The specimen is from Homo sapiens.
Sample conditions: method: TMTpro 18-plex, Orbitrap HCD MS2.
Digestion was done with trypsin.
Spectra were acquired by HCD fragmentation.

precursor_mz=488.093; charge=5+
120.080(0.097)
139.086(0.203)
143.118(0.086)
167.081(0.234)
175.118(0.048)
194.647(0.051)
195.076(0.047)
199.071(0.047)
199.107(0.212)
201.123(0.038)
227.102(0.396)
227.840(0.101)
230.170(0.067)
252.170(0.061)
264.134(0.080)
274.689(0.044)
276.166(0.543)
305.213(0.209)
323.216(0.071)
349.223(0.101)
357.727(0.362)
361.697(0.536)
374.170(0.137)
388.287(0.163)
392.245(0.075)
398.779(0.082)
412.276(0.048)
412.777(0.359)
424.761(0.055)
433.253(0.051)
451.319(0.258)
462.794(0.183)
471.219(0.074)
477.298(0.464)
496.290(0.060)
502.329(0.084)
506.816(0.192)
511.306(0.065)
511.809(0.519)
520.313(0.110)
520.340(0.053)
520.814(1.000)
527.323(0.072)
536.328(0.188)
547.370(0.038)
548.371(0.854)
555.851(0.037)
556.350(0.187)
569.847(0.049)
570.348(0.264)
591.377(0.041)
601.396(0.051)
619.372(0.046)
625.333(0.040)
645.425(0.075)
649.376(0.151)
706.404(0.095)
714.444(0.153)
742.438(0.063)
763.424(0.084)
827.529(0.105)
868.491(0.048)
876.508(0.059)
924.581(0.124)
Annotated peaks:
| m/z | ion |
|---|---|
| 520.814 | b4 2+ |
| 548.371 | y2 |
| 511.809 | b4-H2O 2+ |
| 477.298 | b3 2+ |
| 227.102 | int. PE |
| 357.727 | y4 2+ |
| 412.777 | b2 2+ |
| 570.348 | b5 2+ |
| 451.319 | y1 |
| 167.081 | int. S(-h2o)P |
| 199.107 | int. PE-CO |
| 305.213 | cleaved tag |
| 139.086 | int. S(-h2o)P-CO |
| 536.328 | y7 2+ |
| 462.794 | y6 2+ |
| 714.444 | y4 |
| 649.376 | y9 2+ |
| 374.170 | int. PEF |
| 924.581 | y6 |
| 827.529 | y5 |
| 120.080 | F immonium |
| 264.134 | int. S(-h2o)PP |
| 645.425 | y3 |
| 392.245 | b1 |
| 471.219 | int. PEFP |
| 527.323 | y7-H2O 2+ |
| 323.216 | y3 2+ |
| 274.689 | y2 2+ |
Matches: {"(tmtpro)-SK(tmtpro)ESVPEFPLS(-h2o)PPK(tmtpro)": "90%"}
PTMs: a TMTpro tag on the N-terminus, a TMTpro tag on K2, dehydration on S11 and a TMTpro tag on K14 | Calculated monoisotopic mass: 2435.4246 Da | Share of listed intensity explained: 66% | Cleavages seen: 12 of 13 | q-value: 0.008 | Protein: Stathmin (STMN1, P16949) | Protein positions: 28-41 | Protein's organism: Homo sapiens | Measured neutral mass: 2435.429 Da | Order not shown by the fragments: P6-E7